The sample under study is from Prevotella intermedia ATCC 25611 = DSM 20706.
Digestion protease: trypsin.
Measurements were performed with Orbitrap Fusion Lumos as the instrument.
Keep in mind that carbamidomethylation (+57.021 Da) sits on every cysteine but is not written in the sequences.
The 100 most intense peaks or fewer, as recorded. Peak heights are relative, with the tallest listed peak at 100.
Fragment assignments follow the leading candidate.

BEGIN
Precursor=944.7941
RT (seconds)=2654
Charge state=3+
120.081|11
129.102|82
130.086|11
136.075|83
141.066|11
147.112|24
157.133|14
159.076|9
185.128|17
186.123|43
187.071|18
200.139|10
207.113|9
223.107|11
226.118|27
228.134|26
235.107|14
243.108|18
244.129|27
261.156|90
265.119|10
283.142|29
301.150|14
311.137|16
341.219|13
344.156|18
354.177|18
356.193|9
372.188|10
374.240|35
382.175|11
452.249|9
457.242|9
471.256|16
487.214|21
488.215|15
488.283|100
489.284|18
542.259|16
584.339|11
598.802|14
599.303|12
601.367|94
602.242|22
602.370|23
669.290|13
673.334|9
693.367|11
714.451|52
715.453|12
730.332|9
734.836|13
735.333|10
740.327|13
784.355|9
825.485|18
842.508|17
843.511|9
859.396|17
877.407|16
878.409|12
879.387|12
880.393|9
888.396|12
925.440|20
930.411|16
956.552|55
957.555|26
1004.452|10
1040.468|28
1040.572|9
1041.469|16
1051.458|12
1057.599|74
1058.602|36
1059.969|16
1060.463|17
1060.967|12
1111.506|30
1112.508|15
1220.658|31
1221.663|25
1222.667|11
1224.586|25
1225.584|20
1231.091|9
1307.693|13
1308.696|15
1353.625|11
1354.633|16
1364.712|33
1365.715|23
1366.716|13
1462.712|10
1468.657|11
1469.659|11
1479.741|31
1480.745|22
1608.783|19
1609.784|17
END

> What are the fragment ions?
147.112: y1 +K | 261.156: y2 +N | 374.240: y3 +I | 488.283: y4 +N | 601.367: y5 +L | 714.451: y6 +I | 842.508: y7 +Q | 956.552: y8 +N | 1057.599: y9 +T | 1220.658: y10 +Y | 1307.693: y11 +S | 1364.712: y12 +G | 1479.741: y13 +D | 1608.783: y14 +E | 1231.091: y21(2+) | 187.071: b2 +AD | 372.188: b4 +GK | 487.214: b5 +N[+0.9840] | 602.242: b6 +D | 730.332: b7 +K | 877.407: b8 +F | 1040.468: b9 +Y | 1111.506: b10 +A | 1224.586: b11 +L | 1353.625: b12 +E | 1468.657: b13 +D | 734.836: b13(2+) | 888.396: b16(2+) +GSY | 1059.969: b19(2+) +TNQ | 129.102: y1-H2O | 130.086: y1-NH3 | 244.129: y2-NH3 | 471.256: y4-NH3 | 584.339: y5-NH3 | 825.485: y7-NH3 | 1040.572: y9-NH3 | 1462.712: y13-NH3 | 354.177: b4-H2O | 235.107: b5-H2O(2+) | 859.396: b8-H2O | 879.387: b16-H2O(2+) | 1051.458: b19-NH3(2+) | 159.076: a2 | 157.133: int(AL-CO) | 185.128: int(AL) | 186.123: int(GK) | 200.139: int(LN-CO) | 228.134: int(LN) | 243.108: int(NQ) | 265.119: int(YT) | 283.142: int(FY-CO) | 301.150: int(DGK) | 311.137: int(FY) | 341.219: int(ILN) | 344.156: int(TNQ) | 356.193: int(NQI) | 382.175: int(FYA) | 457.242: int(TNQI) | 120.081: F immonium | 136.075: Y immonium | 489.284: y4+i | 602.370: y5+i | 715.453: y6+i | 735.333: b13(2+)+i | 843.511: y7+i | 878.409: b8+i | 957.555: y8+i | 1041.469: b9+i | 1058.602: y9+i | 1060.463: b19(2+)+i | 1060.967: b19(2+)+2i | 1112.508: b10+i | 1221.663: y10+i | 1222.667: y10+2i | 1225.584: b11+i | 1308.696: y11+i | 1354.633: b12+i | 1365.715: y12+i | 1366.716: y12+2i | 1469.659: b13+i | 1480.745: y13+i | 1609.784: y14+i

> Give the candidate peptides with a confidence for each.
ADGKN[+0.9840]DKFYALEDGSYTNQILNINK (high, 99%)